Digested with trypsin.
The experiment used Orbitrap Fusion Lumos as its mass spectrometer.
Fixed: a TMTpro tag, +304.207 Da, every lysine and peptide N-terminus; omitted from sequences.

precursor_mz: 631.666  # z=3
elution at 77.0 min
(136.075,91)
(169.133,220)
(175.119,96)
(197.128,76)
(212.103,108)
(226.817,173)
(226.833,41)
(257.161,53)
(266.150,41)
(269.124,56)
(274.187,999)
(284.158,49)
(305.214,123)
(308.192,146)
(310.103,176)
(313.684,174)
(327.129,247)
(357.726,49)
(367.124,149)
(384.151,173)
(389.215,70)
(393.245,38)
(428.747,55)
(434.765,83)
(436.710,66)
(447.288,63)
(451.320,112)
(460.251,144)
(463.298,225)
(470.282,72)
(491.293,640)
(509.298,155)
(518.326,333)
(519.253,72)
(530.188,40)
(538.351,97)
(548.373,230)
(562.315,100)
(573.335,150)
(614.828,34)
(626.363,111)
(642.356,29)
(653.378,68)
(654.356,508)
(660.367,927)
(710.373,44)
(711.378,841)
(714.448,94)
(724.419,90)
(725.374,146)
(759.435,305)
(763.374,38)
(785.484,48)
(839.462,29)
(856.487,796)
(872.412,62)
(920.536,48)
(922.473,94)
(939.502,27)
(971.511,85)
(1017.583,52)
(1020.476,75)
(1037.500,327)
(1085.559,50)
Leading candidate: WYGPNDPVSLADVR, 0.99
Theoretical neutral mass: 1891.9753 Da | Bond coverage: 13 of 13 | Observed mass: 1891.976 Da | Order taken from the database: none
Identified fragments: y1 175.119, y2 274.187, y3 389.215, y4 460.251, y5 573.335, y6 660.367, y7 759.435, y8 856.487, y8^2 428.747, y9 971.511, y10 1085.559, b1 491.293, b2 654.356, b3 711.378, b5 922.473, b6 1037.500, y2-17 257.161, y6-18 642.356, y8-17 839.462, b6-17 1020.476, a1 463.298, a2 626.363, int. PV-28 169.133, int. PV 197.128, int. PN 212.103, int. PVS-18 266.150, int. GPN 269.124, int. PVS 284.158, int. PND 327.129, int. GPND 384.151, imm. Y 136.075, whole tag 305.214
Likely interfering peptide: AAAPVATASSDIFPPVADSK (4+, m/z 631.60): b2 447.288, y1 451.320, b3 518.326, y2 538.351, y3 653.378, b5 714.448, y4 724.419, b6 785.484, y6 920.536, y7 1017.583